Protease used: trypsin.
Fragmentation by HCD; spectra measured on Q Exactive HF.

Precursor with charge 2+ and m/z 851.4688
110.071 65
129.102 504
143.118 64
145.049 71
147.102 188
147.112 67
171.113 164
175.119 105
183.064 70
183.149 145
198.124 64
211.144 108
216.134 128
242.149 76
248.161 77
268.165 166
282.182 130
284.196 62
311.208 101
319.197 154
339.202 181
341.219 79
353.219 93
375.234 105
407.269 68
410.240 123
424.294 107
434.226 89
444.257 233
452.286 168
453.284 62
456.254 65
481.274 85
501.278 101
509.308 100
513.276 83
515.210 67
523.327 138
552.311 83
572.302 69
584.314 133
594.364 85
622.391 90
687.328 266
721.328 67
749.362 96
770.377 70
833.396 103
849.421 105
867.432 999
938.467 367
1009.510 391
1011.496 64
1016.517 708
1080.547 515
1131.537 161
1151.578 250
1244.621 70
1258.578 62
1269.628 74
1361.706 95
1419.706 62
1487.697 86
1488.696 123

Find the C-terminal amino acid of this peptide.
K, lysine.

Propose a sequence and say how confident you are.
VALGPLAAAAPGEAGHTAK (99%)

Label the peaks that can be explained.
867.432 -> y9, 1080.547 -> y12, 129.102 -> y1-H2O, 1009.510 -> y11, 938.467 -> y10, 1151.578 -> y13, 339.202 -> int. ALGP, 268.165 -> int. LGP, 171.113 -> b2, 319.197 -> y3, 183.149 -> int. PL-CO, 584.314 -> y6, 282.182 -> int. PLA, 211.144 -> int. PL, 849.421 -> y9-H2O, 1361.706 -> y15, 353.219 -> int. PLAA, 622.391 -> b7, 513.276 -> y5, 341.219 -> b4, 242.149 -> int. ALG, 770.377 -> y8, 147.112 -> y1, 110.071 -> imm(H), 456.254 -> y4, 143.118 -> a2, 284.196 -> b3
Likely co-fragmented peptide: SKGGELDPAVC[Carbamidomethyl]VDSLR/2 at m/z 851.93, with 175.119 -> y1, 216.134 -> b2, 375.234 -> y3, 572.302 -> b6, 687.328 -> b7, 749.362 -> y6, 1016.517 -> y9, 1131.537 -> y10, 1244.621 -> y11